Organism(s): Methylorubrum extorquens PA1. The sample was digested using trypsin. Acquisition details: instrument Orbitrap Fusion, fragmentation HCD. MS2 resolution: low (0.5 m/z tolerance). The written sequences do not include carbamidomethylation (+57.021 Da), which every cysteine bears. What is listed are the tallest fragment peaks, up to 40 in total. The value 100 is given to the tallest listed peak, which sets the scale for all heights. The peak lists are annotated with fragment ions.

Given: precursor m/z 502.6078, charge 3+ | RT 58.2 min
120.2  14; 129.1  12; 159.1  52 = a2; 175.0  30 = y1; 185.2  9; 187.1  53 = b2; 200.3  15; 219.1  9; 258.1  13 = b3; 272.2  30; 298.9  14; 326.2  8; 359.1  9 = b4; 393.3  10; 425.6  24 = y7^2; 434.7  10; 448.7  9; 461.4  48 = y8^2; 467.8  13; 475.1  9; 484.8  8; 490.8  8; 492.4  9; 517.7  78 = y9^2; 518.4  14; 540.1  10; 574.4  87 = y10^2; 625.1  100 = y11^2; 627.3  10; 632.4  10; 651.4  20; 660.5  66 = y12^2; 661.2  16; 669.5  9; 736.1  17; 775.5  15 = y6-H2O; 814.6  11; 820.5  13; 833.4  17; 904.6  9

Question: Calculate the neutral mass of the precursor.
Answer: 1504.802 Da = 3 × (m/z − 1.00728).

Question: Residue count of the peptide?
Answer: It has 14 residues.

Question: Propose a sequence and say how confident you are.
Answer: DAATLIAGGYRLER
Confidence: 99%
Runners-up: n/a